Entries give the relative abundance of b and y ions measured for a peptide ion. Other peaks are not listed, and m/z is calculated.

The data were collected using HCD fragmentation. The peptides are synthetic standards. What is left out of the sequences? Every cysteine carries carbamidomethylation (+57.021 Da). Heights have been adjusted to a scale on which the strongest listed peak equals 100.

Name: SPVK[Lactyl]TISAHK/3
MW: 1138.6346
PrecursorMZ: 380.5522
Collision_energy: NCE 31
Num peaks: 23
147.113 44 y1
178.108 4 y3(2+)
185.092 28 b2
221.624 21 y4(2+)
242.642 8 b4(2+)
278.166 6 y5(2+)
284.172 61 y2
293.166 4 b5(2+)
349.708 9 b6(2+)
355.209 24 y3
428.742 3 b8(2+)
428.748 3 y7(2+)
442.241 100 y4
478.282 17 y8(2+)
484.277 12 b4
497.272 1 b9(2+)
526.809 7 y9(2+)
555.325 32 y5
585.324 33 b5
656.373 17 y6
698.408 2 b6
856.477 9 b8
856.489 9 y7

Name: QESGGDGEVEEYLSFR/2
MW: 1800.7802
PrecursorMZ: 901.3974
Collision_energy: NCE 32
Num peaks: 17
175.119 100 y1
258.108 71 b2
322.187 32 y2
345.140 13 b3
409.219 46 y3
459.183 19 b5
522.303 14 y4
685.367 42 y5
760.274 11 b8
814.409 48 y6
943.452 81 y7
1042.520 74 y8
1171.563 23 y9
1228.584 54 y10
1343.611 6 y11
1457.654 17 y13
1544.686 42 y14

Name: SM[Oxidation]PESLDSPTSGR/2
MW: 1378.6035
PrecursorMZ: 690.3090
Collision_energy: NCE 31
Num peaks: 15
175.119 23 y1
232.140 3 y2
235.075 43 b2
319.172 2 y3
420.220 2 y4
461.170 3 b4
517.273 25 y5
573.275 76 y11(2+)
604.305 46 y6
719.332 18 y7
776.313 1 b7
832.416 8 y8
919.448 65 y9
1048.491 11 y10
1145.543 100 y11

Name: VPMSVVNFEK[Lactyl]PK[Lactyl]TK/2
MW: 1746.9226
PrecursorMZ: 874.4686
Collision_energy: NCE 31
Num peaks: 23
147.113 41 y1
197.128 37 b2
248.160 7 y2
328.169 19 b3
415.201 47 b4
448.277 7 y3
511.282 4 y7(2+)
514.269 36 b5
545.329 100 y4
568.303 10 y8(2+)
613.338 9 b6
617.838 1 y9(2+)
710.888 2 y11(2+)
727.381 10 b7
745.445 41 y5
824.934 18 y13(2+)
1021.556 18 y7
1135.599 27 y8
1203.608 5 b10
1234.668 27 y9
1333.736 12 y10
1420.768 4 y11
1551.809 17 y12

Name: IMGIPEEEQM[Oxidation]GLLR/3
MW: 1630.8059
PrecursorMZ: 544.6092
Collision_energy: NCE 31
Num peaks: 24
175.119 43 y1
245.132 55 b2
288.203 23 y2
302.153 100 b3
303.176 5 y5(2+)
401.287 9 y3
415.237 28 b4
431.726 1 y7(2+)
458.309 63 y4
496.247 2 y8(2+)
512.290 7 b5
605.344 38 y5
609.295 63 y10(2+)
641.333 10 b6
665.837 1 y11(2+)
694.348 1 y12(2+)
733.403 18 y6
759.868 1 y13(2+)
770.375 4 b7
862.445 13 y7
899.418 1 b8
991.488 17 y8
1120.530 9 y9
1217.583 2 y10

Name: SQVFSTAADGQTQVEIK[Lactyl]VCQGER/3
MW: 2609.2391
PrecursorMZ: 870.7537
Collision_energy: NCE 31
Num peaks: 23
175.119 60 y1
181.095 8 y3(2+)
216.098 100 b2
245.124 3 y4(2+)
315.166 60 b3
361.183 22 y3
462.235 10 b4
489.242 14 y4
549.267 2 b5
649.272 4 y5
721.352 25 b7
792.389 9 b8
964.437 3 b10
980.973 7 y17(2+)
981.494 2 b18(2+)
1031.497 6 y18(2+)
1061.541 1 y8
1075.013 3 y19(2+)
1190.583 15 y9
1193.543 5 b12
1198.082 3 y21(2+)
1289.652 1 y10
1420.670 3 b14